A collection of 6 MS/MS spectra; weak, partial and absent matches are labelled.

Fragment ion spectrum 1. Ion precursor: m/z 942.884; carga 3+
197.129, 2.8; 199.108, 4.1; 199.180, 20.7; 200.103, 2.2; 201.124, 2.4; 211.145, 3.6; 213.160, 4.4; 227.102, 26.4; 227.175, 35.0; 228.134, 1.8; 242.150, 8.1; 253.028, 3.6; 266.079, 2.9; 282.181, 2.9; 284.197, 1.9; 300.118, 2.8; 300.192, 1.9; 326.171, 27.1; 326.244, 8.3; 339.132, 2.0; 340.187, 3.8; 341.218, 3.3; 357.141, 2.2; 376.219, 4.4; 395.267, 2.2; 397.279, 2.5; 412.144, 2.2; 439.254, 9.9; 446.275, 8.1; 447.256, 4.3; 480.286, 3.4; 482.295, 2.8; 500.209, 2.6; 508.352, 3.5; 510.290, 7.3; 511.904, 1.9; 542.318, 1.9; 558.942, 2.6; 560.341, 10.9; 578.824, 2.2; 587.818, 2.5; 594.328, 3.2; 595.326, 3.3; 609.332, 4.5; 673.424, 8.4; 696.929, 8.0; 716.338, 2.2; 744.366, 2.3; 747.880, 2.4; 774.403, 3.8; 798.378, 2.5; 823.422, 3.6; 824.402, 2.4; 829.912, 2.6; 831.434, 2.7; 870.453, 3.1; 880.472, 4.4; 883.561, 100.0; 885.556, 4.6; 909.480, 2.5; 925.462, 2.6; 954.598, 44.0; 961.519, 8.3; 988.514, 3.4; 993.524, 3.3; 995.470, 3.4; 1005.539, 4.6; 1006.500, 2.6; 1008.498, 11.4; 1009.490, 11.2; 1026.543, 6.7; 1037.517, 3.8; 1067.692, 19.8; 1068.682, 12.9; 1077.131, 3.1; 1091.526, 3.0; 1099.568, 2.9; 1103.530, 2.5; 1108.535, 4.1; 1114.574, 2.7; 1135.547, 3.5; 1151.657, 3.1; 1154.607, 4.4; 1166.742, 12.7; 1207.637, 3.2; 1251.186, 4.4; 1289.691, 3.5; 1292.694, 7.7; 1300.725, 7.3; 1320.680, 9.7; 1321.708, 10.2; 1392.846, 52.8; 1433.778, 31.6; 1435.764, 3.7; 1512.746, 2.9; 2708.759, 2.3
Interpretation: ILVAQNDAYKGFLPEVLAPLILATQK as its M+1 isotope
Match probability: 90%
Source protein: Electron transfer flavoprotein subunit alpha (NEMVEDRAFT_v1g181047, A7RR94); Observed mass: 2825.630 Da (M+1 peak); Stretches of unproven order: Q5-Y9, K10-L13, P14-E15, V16-L17, P19-L20, T24-K26
Fragment ions:
ion	m/z
y3+ +TQK	376.219
y4+ +A	447.256
y5+ +L	560.341
y6+ +I	673.424
y8+ +PL	883.561
y9+ +A	954.598
y11+ +VL	1166.742
y13+ +PE	1392.846
y13++	696.929
b2+ +IL	227.175
b3+ +V	326.244
b4+ +A	397.279
b9+	988.514
b13+	1433.778
b10-NH3+	1099.568
a2+	199.180
internal-PE-CO	199.108
internal-AQ	200.103
internal-LP	211.145
internal-LV	213.160
internal-PE	227.102
internal-LAP	282.181
internal-LVA	284.197
internal-PEV	326.171
internal-LPE	340.187
internal-LAPL	395.267
internal-LPEV	439.254
internal-KGFL	446.275
internal-PLILA	508.352
internal-PEVLA	510.290

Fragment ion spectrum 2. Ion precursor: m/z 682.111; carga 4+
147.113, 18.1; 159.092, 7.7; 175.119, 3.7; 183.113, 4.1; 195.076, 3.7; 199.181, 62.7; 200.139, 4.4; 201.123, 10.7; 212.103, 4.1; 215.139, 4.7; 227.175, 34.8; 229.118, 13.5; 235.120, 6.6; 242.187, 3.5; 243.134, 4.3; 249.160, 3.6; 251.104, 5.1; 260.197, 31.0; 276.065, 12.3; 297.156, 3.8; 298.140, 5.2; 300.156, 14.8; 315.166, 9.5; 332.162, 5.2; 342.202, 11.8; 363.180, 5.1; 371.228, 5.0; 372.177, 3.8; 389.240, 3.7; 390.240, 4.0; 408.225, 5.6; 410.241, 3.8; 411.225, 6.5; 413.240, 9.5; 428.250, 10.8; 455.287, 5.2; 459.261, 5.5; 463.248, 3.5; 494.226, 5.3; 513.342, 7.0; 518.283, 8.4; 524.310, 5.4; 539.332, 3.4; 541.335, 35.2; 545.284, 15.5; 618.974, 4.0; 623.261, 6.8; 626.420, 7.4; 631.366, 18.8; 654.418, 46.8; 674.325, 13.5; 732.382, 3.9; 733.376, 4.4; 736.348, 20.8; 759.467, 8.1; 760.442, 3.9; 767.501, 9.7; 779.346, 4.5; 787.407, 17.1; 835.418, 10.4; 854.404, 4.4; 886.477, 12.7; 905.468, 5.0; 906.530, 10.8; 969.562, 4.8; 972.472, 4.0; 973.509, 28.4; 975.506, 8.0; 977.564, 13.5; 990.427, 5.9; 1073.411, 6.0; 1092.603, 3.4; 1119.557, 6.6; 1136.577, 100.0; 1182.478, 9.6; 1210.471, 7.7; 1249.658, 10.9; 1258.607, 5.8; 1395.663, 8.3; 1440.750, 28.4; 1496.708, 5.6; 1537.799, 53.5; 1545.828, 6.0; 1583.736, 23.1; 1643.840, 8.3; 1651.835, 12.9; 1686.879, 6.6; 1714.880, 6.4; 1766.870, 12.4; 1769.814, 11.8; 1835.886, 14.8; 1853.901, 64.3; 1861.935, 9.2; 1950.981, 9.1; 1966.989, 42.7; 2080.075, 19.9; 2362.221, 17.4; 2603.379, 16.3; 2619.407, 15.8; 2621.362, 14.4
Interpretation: KADLLIISDNPH[Carbamidomethyl]QMDAFKLEEIK
Match probability: 55%
Runners-up: KADLLIISDNPHQM[Carbamidomethyl]DAFKLEEIK, 15%
Observed mass: 2724.415 Da
Fragment ions under the best match:
ion	m/z
y1+ +K	147.113
y2+ +I	260.197
y3+ +E	389.240
y4+ +E	518.283
y5+ +L	631.366
y6+ +K	759.467
y7+ +F	906.530
y8+ +A	977.564
y9+ +D	1092.603
b2+ +KA	200.139
b3+ +D	315.166
b4+ +L	428.250
b5+ +L	541.335
b6+ +I	654.418
b7+ +I	767.501
b9+ +SD	969.562
b14+++	545.284
y2-H2O+	242.187
y3-H2O+	371.228
y15-H2O+	1853.901
b2-NH3+	183.113
b3-H2O+	297.156
b3-NH3+	298.140
b4-H2O+	410.241
b4-NH3+	411.225
b5-NH3+	524.310
a5+	513.342
a6+	626.420
internal-ADL	300.156
internal-DLL	342.202
internal-LEE	372.177
internal-ADLL	413.240
internal-DLLI	455.287

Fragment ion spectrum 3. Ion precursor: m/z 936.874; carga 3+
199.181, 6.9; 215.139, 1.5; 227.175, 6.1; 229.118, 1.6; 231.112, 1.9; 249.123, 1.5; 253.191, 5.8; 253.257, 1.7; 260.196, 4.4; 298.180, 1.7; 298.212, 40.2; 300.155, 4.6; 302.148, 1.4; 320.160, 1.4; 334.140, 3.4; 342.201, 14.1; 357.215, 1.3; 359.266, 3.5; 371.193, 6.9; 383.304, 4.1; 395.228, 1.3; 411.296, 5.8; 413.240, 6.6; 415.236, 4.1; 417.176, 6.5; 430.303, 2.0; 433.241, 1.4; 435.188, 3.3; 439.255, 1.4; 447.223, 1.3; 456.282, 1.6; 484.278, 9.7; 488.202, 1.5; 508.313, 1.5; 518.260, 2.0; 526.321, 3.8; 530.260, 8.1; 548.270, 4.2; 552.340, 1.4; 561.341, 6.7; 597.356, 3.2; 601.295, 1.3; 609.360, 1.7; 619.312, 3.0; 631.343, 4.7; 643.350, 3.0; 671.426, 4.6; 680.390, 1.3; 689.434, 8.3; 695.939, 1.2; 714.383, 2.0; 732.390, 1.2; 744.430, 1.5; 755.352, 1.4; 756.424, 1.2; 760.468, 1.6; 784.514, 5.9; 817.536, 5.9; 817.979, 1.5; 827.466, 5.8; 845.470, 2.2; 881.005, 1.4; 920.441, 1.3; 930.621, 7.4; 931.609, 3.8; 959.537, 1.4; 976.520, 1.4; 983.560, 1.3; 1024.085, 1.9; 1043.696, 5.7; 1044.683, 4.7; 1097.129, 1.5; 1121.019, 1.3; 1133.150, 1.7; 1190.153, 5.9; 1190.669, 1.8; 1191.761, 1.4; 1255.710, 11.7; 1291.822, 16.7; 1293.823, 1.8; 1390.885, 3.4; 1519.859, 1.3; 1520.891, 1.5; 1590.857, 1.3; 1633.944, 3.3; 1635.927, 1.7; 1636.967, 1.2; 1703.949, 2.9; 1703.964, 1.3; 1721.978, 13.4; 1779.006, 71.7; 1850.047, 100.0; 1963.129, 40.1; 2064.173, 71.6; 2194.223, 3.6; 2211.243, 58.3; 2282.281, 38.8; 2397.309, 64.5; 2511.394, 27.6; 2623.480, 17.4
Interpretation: AILLDAFTIAGSDEVTFILKKMAVLK as its M+1 isotope
Match probability: 99%
Source protein: Vitellogenin (NEMVEDRAFT_v1g205229, A7S177); Observed mass: 2807.600 Da (M+1 peak); Stretches of unproven order: A1-I2, T16-F17, L25-K26
Fragment ions:
ion	m/z
y2+ +LK	260.196
y3+ +V	359.266
y4+ +A	430.303
y5+ +M	561.341
y6+ +K	689.434
y7+ +K	817.536
y8+ +L	930.621
y9+ +I	1043.696
y11+ +TF	1291.822
y12+ +V	1390.885
y12++	695.939
y13++ +E	760.468
y14++ +D	817.979
y15+ +S	1721.978
y16+ +G	1779.006
y17+ +A	1850.047
y18+ +I	1963.129
y19+ +T	2064.173
y20+ +F	2211.243
y21+ +A	2282.281
y22+ +D	2397.309
y23++ +L	1255.710
y24+ +L	2623.480
b3+ +AIL	298.212
b4+ +L	411.296
b5+ +D	526.321
b6+ +A	597.356
b7+ +F	744.430
b8+ +T	845.470
y15-H2O+	1703.964
y16-H2O++	881.005
y19-NH3++	1024.085
y20-NH3+	2194.223
y20-H2O++	1097.129
y22-H2O++	1190.153
b5-H2O+	508.313
b8-H2O+	827.466
a4+	383.304
internal-IL-CO	199.181
internal-TI	215.139
internal-IL	227.175
internal-LD	229.118
internal-FT-H2O	231.112
internal-FT	249.123
internal-LDA	300.155
internal-AFT-H2O	302.148
internal-AFT	320.160
internal-DAF	334.140
internal-LLD	342.201
internal-LLDA	413.240
internal-MAVL	415.236
internal-AFTI	433.241
internal-DAFT	435.188
internal-LDAF	447.223

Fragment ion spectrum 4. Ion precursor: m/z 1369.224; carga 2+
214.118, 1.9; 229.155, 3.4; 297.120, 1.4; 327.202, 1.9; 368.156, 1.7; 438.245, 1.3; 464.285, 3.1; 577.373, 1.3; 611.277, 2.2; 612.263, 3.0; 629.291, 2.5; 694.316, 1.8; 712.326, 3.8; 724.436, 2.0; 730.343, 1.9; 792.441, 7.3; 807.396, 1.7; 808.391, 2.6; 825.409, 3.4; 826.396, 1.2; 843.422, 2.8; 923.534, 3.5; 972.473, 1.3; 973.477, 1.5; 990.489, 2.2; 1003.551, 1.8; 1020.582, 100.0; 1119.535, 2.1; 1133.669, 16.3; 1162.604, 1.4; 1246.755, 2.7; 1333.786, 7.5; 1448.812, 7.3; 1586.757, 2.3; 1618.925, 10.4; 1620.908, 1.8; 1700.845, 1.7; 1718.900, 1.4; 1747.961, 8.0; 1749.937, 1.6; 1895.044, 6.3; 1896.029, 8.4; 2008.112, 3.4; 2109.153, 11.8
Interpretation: EANASGVTLFEGLDSILPPSRPSGLPL
Match probability: 90%
Observed mass: 2736.433 Da; Stretches of unproven order: E1-V7, G12-L13, P19-L25, P26-L27
Fragment ions:
ion	m/z
y2+ +PL	229.155
y9+	923.534
y10+ +P	1020.582
y11+ +L	1133.669
y12+ +I	1246.755
y13+ +S	1333.786
y14+ +D	1448.812
y16+ +GL	1618.925
y17+ +E	1747.961
y18+ +F	1895.044
y19+ +L	2008.112
y20+ +T	2109.153
b7+	629.291
b8+ +T	730.343
b9+ +L	843.422
b10+ +F	990.489
b11+ +E	1119.535
y10-NH3+	1003.551
b3-H2O+	297.120
b4-H2O+	368.156
b7-H2O+	611.277
b7-NH3+	612.263
b8-H2O+	712.326
b9-H2O+	825.409
b9-NH3+	826.396
b10-H2O+	972.473
b16-H2O+	1586.757
b17-NH3+	1700.845
internal-PPSR	438.245
b10-H2O+ isotope	973.477

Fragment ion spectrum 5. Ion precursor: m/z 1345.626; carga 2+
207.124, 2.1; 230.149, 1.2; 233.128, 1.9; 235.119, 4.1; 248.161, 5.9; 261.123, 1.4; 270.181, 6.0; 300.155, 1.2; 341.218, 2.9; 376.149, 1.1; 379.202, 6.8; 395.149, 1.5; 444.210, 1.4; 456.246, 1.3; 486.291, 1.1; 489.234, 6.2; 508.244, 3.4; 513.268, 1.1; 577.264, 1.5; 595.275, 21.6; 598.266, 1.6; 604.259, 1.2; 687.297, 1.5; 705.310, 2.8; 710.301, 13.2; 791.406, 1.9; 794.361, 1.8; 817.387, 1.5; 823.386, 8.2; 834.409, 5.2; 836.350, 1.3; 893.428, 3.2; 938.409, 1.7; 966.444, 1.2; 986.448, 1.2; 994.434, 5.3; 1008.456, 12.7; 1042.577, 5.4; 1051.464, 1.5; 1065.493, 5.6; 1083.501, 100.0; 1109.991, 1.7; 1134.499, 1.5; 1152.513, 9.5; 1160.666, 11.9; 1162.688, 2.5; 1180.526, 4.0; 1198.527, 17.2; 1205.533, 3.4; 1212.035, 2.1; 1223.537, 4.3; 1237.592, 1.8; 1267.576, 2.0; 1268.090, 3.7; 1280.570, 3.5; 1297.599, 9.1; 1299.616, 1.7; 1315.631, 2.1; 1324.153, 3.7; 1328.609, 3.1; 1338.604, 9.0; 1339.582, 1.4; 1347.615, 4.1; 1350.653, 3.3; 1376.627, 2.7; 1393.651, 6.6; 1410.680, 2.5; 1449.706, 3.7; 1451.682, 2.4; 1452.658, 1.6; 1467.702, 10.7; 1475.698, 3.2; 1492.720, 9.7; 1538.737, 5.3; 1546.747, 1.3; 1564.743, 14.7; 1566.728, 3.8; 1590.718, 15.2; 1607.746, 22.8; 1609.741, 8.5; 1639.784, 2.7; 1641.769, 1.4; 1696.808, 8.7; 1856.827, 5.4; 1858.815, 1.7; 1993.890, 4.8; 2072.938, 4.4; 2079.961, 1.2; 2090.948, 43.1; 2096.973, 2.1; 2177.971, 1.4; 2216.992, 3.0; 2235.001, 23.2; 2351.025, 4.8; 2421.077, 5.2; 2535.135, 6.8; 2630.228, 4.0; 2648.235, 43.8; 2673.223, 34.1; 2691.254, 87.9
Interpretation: [Carbamidomethyl]-LVADGSPHC[Carbamidomethyl]GTAGIVDPYLDSEMTK
Match probability: 65%
Observed mass: 2689.237 Da
Fragment ions:
ion	m/z
y2+ +TK	248.161
y3+ +M	379.202
y4+ +E	508.244
y5+ +S	595.275
y6+ +D	710.301
y7+ +L	823.386
y8+ +Y	986.448
y9+ +P	1083.501
y10+ +D	1198.527
y11+ +V	1297.599
y12+ +I	1410.680
y13+ +G	1467.702
y14+ +A	1538.737
y15+ +T	1639.784
y16+ +G	1696.808
y17+ +C[Carbamidomethyl]	1856.827
y18+ +H	1993.890
y19+ +P	2090.948
y20+ +S	2177.971
y21+ +G	2235.001
y23+ +AD	2421.077
b2+ +[Carbamidomethyl]-LV	270.181
b3+ +A	341.218
b4+ +D	456.246
b5+ +G	513.268
b8+ +SPH	834.409
b9+ +C[Carbamidomethyl]	994.434
b10+ +G	1051.464
b11+ +T	1152.513
b12+ +A	1223.537
b13+ +G	1280.570
b14+ +I	1393.651
b15+ +V	1492.720
b16+ +D	1607.746
y2-H2O+	230.149
y5-H2O+	577.264
y9-H2O+	1065.493
y10-H2O+	1180.526
y19-H2O+	2072.938
y21-H2O+	2216.992
b11-H2O+	1134.499
b12-H2O+	1205.533
a9+	966.444
internal-PH-CO	207.124
internal-PY-CO	233.128
internal-PH	235.119
internal-PY	261.123
internal-DPY	376.149
internal-PHC[Carbamidomethyl]	395.149
internal-DPYL	489.234
internal-PYLDSE	705.310

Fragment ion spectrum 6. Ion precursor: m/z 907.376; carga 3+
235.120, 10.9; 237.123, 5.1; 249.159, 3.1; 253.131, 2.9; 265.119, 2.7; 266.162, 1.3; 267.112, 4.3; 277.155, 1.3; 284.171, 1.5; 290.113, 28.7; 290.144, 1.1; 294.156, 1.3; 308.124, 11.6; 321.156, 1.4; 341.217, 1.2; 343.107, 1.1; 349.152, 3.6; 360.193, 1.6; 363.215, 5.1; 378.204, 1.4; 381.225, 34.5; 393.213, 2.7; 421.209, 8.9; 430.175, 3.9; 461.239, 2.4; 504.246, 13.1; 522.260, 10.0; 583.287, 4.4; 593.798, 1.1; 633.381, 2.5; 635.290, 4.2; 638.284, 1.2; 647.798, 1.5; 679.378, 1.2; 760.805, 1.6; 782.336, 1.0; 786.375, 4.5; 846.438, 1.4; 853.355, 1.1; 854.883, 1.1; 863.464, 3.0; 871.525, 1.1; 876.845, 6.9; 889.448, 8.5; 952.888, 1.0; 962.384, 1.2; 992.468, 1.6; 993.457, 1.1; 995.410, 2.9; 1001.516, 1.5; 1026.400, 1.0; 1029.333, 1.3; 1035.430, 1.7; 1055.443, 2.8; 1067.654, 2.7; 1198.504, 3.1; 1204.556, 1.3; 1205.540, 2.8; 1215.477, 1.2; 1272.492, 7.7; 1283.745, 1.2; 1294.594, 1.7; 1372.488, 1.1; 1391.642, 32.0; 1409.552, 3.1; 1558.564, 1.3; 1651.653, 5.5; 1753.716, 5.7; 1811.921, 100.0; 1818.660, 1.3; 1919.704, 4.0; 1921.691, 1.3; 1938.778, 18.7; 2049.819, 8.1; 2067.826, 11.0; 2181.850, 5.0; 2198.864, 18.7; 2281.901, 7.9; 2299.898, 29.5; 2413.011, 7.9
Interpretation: [Carbamyl]-TYLTMEWTNQHGC[Carbamidomethyl]GGNEDSDPHK
Match probability: 90%
Source protein: Protein DD3-3 (NEMVEDRAFT_v1g237252, A7SGR6); Observed mass: 2719.106 Da; Stretches of unproven order: T1-Y2, N9-Q10, G14-D18, S19-D20, H22-K23
Fragment ions:
ion	m/z
y2+ +HK	284.171
y3+ +P	381.225
y5+ +SD	583.287
y10+	1055.443
y11+ +C[Carbamidomethyl]	1215.477
y12+ +G	1272.492
y13+ +H	1409.552
y15+ +NQ	1651.653
y16++ +T	876.845
y17+ +W	1938.778
y18+ +E	2067.826
y19+ +M	2198.864
y20+ +T	2299.898
y21+ +L	2413.011
b2+ +[Carbamyl]-TY	308.124
b3+ +L	421.209
b4+ +T	522.260
b6+ +ME	782.336
y2-H2O+	266.162
y3-H2O+	363.215
y14-NH3++	760.805
y18-H2O+	2049.819
y19-NH3+	2181.850
y20-H2O+	2281.901
y21-NH3++	1198.504
b2-H2O+	290.113
b4-H2O+	504.246
b5-H2O+	635.290
b14-NH3++	853.355
a3+	393.213
internal-PH	235.120
internal-YL-CO	249.159
internal-YL	277.155
internal-YLT-H2O	360.193
internal-YLT	378.204

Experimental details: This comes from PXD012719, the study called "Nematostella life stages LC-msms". This one is from Nematostella vectensis. The digesting enzyme was trypsin. The data come from Q Exactive. Note that fragments of known charge are reported as if singly charged.